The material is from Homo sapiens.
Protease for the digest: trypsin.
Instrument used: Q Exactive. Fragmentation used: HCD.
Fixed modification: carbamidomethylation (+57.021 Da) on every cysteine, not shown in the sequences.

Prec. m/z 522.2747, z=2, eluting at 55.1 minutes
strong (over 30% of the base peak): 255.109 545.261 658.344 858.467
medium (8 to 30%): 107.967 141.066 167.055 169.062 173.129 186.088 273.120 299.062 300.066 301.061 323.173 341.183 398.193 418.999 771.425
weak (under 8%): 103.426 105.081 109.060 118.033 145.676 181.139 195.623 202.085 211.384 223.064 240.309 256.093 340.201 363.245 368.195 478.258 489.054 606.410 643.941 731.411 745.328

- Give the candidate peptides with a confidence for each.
    ANSILFCGR(+6) (secure)

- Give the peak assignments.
  181.139 -> y1, 398.193 -> y3, 545.261 -> y4, 658.344 -> y5, 771.425 -> y6, 858.467 -> y7, 186.088 -> b2, 273.120 -> b3, 169.062 -> b2-NH3, 255.109 -> b3-H2O, 256.093 -> b3-NH3, 368.195 -> b4-H2O, 202.085 -> int(NS)